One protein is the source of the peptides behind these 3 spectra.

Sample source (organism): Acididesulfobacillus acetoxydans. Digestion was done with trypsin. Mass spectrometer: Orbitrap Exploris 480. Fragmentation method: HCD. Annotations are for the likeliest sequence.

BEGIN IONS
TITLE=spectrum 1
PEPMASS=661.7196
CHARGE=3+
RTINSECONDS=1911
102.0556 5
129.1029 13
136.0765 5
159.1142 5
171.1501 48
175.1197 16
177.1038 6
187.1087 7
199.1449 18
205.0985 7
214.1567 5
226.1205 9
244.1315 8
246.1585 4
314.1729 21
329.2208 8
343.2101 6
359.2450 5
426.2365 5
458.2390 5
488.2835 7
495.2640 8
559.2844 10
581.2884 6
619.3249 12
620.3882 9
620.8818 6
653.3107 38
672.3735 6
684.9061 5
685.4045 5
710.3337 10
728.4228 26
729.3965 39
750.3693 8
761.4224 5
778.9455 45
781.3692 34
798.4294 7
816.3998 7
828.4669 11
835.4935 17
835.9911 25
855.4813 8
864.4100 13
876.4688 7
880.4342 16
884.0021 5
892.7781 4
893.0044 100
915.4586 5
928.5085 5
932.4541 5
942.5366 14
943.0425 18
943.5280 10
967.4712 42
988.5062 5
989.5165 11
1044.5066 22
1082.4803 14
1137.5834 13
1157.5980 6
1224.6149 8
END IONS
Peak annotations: imm. E 102.06, a2 171.15, y1 175.12, b2 199.14, b3 314.17, y11^2 620.39, y12^2 684.91, y12^2 13C 685.40, y13^2 728.42, y14^2 778.95, y15^2 835.49, y15^2 13C 835.99, b16^2 855.48, y16-18^2 884.00, y16^2 893.00, y17^2 942.54, y17^2 13C 943.04
First choice: VVDLTSEAVVNRELALVR
Estimated confidence: 99%
Probably mixed in: VSGLSVAEMFQR, 2+, precursor 662.35. Ions: b2 187.11, b3 244.13, y4 581.29, y5 710.33, y6 781.37, y7 880.43, y8 967.47, y10 1137.58, y11 1224.61

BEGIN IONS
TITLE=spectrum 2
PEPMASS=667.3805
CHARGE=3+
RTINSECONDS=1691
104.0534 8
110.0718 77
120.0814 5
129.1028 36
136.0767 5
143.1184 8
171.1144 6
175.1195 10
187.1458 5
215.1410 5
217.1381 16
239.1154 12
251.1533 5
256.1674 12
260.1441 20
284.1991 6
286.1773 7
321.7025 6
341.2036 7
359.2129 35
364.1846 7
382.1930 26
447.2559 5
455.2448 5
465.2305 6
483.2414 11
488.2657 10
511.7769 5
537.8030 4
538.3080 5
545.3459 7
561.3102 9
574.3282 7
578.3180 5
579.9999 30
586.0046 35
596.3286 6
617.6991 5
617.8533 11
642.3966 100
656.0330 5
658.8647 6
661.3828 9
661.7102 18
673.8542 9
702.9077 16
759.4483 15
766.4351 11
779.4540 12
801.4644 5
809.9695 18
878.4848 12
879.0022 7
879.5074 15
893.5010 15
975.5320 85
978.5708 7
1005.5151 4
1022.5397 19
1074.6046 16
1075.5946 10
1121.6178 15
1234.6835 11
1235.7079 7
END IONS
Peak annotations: imm. M 104.05, imm. H 110.07, int. AV-28 143.12, int. AV 171.11, y1 175.12, int. TL-28 187.15, int. TL 215.14, a2 217.14, int. HT 239.12, int. LH 251.15, int. LAV 284.20, int. TLA 286.18, y6^2 321.70, b3-18 364.18, b3 382.19, y8^2 447.26, a4 455.24, b4-18 465.23, b4 483.24, y9^2 511.78, y5 545.35, y10^2 561.31, b5-18 578.32, y16^3 586.00, b5 596.33, y11^2 617.85, y6 642.40, y12-17^2 658.86, parent-18^3 661.38, parent-17^3 661.71, y13^2 702.91, y14^2 759.45, b7 766.44, y7 779.45, y15-17^2 801.46, y15^2 809.97, y16^2 878.48, b8 879.51, y8 893.50, b9 978.57, y9-17 1005.52, y9 1022.54, y10 1121.62, y11 1234.68
First choice: MLHTLAVLVENHPGVLTR
Estimated confidence: 99%

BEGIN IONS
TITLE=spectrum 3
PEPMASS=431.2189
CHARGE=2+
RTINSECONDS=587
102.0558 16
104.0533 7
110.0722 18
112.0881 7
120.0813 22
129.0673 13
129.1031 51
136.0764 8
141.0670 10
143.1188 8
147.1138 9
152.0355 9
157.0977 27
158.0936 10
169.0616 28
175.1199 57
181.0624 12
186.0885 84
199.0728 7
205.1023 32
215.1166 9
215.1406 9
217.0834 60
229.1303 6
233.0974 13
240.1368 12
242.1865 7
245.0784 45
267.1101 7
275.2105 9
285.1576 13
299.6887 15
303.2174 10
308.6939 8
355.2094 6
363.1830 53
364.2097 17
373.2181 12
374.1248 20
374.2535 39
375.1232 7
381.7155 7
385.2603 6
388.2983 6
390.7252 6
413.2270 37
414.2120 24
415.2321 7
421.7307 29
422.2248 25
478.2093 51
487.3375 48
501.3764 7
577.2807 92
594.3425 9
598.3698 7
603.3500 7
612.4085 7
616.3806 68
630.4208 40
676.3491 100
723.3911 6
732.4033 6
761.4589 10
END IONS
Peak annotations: imm. M 104.05, imm. R-17 112.09, a2 158.09, b2-17 169.06, y1 175.12, b2 186.09, y2-17 215.12, b3 285.16, y3 363.18, y4 478.21, y5 577.28, y6 676.35
First choice: GQVVDMGR
Estimated confidence: 99%

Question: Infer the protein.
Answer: Acetolactate synthase small subunit (DEACI_2332, A0A8S0Y360).

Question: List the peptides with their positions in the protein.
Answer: MLHTLAVLVENHPGVLTR (1-18), VVDLTSEAVVNRELALVR (73-90), GQVVDMGR (110-117).

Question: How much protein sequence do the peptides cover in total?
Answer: 44 of its 159 residues (28%).